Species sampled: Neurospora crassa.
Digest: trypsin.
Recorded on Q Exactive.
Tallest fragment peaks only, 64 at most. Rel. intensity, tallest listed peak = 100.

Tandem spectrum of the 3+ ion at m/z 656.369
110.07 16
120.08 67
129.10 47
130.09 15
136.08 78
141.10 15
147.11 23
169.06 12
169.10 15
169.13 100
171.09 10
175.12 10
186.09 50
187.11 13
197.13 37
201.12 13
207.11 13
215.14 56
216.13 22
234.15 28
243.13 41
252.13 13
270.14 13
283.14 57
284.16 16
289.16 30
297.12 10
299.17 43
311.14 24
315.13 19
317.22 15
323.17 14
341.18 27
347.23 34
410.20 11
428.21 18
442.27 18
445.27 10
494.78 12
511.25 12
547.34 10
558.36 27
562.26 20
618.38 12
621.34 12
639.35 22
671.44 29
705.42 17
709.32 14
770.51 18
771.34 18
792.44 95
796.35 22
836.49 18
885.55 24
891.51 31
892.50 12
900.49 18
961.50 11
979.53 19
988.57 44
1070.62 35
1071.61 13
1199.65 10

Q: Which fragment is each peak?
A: 120.08 -> immonium F, 129.10 -> y1-H2O, 130.09 -> y1-NH3, 136.08 -> immonium Y, 147.11 -> y1, 216.13 -> y2-H2O, 234.15 -> y2, 252.13 -> internal PAT-H2O, 270.14 -> internal PAT, 283.14 -> a2, 284.16 -> internal PVS, 311.14 -> b2, 341.18 -> internal PATA, 347.23 -> y3, 494.78 -> y10 2+, 547.34 -> y5, 618.38 -> y6, 621.34 -> b5-H2O, 639.35 -> b5, 705.42 -> y7, 792.44 -> y8, 891.51 -> y9, 961.50 -> b9-H2O, 979.53 -> b9, 988.57 -> y10

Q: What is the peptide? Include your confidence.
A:
  YFSKLPATAPVSSASILSK 99%